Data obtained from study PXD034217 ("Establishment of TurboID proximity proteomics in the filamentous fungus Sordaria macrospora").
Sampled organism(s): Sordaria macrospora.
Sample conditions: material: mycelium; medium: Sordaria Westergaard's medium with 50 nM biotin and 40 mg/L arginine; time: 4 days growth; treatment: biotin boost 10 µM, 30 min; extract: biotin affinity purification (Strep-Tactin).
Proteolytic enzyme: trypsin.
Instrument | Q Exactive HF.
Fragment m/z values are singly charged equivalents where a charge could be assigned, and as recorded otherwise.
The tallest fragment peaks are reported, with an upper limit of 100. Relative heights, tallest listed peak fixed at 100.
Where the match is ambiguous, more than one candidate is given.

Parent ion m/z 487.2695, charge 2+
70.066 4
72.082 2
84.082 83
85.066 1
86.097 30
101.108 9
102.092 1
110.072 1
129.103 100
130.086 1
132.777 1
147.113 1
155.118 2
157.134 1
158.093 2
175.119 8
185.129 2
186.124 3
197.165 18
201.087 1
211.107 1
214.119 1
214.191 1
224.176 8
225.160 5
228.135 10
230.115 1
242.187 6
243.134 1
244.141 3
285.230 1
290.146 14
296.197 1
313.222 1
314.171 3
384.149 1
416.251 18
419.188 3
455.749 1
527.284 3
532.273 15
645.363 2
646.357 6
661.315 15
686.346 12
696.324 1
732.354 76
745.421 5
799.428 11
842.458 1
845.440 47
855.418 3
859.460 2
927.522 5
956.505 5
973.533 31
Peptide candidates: {"KLAELES(+27.99)R": "90%"}
PTMs: formylation on S7 | Elemental formula: C41H72N12O15 | Matched intensity: 63% | Cleavages seen: 7 of 7 | Protein match: Biotin carboxylase (SMACR_09567, A0A8S8ZG96) | Neutral mass: 972.524 Da | Residues whose order the peaks leave open: none
What each peak is: 175.119 is y_1 | 290.146 is y_2 | 419.188 is y_3 | 532.273 is y_4 | 661.315 is y_5 | 732.354 is y_6 | 845.440 is y_7 | 242.187 is b_2 | 313.222 is b_3 | 799.428 is b_7 | 158.093 is y_1-NH3 | 224.176 is b_2-H2O | 225.160 is b_2-NH3 | 296.197 is b_3-NH3 | 101.108 is a_1 | 214.191 is a_2 | 285.230 is a_3 | 973.533 is p | 157.134 is int LA-CO | 185.129 is int LA | 201.087 is int AE | 243.134 is int EL | 314.171 is int LAE | 84.082 is immonium K-NH3 | 86.097 is immonium L/I